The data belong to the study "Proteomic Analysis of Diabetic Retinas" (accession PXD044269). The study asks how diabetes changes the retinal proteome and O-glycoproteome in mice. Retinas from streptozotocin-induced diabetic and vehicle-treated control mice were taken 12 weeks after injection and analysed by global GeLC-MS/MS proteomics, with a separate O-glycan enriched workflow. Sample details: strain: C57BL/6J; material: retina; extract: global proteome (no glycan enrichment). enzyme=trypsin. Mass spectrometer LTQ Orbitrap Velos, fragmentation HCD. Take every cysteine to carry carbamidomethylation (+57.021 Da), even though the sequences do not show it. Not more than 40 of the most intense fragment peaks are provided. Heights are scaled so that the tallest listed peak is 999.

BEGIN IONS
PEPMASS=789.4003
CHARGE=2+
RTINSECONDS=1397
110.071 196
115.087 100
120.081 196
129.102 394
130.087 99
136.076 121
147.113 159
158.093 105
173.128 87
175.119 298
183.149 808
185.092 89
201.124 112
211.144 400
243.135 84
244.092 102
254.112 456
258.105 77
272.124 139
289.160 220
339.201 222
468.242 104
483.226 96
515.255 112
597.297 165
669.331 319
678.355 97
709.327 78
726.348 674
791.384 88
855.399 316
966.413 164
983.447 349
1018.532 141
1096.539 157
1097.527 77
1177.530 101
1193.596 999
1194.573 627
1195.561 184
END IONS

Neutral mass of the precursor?
(m/z − 1.00728) × 2 = 1576.786 Da.

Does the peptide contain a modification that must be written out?
No, none to report.

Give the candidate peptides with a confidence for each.
SSPLPLQEGPGPEGGR
Match probability: 99%
Next best: nothing close

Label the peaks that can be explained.
1193.60 (y12), 183.15 (int(PL-28)), 726.35 (y8), 254.11 (b3-18), 211.14 (int(PL)), 983.45 (y10), 669.33 (y7), 855.40 (y9), 175.12 (y1), 339.20 (int(PLQ)), 289.16 (y3), 597.30 (y12^2+), 966.41 (y10-17), 1096.54 (y11), 272.12 (b3), 515.26 (y5), 158.09 (y1-17), 468.24 (int(PLQE)), 244.09 (int(EGG)), 483.23 (y10-18^2+), 185.09 (int(SP)), 709.33 (y8-17), 258.11 (int(QE))

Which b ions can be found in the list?
b3.

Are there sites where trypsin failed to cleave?
None present.